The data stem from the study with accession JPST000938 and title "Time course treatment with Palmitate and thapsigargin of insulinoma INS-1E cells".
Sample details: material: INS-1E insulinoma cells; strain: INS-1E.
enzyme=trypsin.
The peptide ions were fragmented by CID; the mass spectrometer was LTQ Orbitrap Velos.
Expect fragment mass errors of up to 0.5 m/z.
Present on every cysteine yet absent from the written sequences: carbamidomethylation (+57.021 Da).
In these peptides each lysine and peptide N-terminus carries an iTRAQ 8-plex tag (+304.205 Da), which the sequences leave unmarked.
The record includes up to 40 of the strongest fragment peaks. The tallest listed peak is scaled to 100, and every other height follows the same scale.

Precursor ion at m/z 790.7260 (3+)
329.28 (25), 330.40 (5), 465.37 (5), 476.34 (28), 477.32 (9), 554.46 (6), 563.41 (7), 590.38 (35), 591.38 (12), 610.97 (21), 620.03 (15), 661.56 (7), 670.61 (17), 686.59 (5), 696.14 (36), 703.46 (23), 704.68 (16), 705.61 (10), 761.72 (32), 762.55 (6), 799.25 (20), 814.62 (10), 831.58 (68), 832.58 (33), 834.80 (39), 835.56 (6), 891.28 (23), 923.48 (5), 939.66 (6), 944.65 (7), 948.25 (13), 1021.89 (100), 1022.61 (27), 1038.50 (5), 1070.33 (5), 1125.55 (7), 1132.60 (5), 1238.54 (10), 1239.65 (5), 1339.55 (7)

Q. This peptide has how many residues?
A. Residue count: 20.

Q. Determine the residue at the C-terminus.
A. Residue: arginine (R).

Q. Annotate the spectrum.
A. y(3) +PGR = 329.28, y(4) +F = 476.34, y(5) +N = 590.38, y(6) +L = 703.46, y(8) +GA = 831.58, y(11) +TSL = 1132.60, b(1) +C = 465.37, b(6) = 923.48, b(7) +D = 1038.50, b(8) +S = 1125.55, b(8)++ = 563.41, b(9) +L = 1238.54, b(9)++ = 620.03, b(10) +T = 1339.55, b(10)++ = 670.61, b(13)++ +SLG = 799.25, b(14)++ +A = 834.80, b(15)++ +L = 891.28, b(16)++ +N = 948.25, b(17)++ +F = 1021.89, b(18)++ +P = 1070.33, b(10)-H2O++ = 661.56, b(12)-H2O++ = 761.72, y(4) isotope = 477.32, y(5) isotope = 591.38, y(8) isotope = 832.58, b(9) isotope = 1239.65

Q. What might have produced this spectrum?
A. CQGSGEDSLTSLGALNFPGR [almost certain, 99%]

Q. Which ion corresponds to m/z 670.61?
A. The peak at m/z 670.61 is assigned to b(10)++, which represents the first 10 residues (CQGSGEDSLT), charge 2+.

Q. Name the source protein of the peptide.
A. Glucocorticoid receptor (Nr3c1, P06536, Rattus norvegicus), residues 387 to 406 (shared; other genes: 1).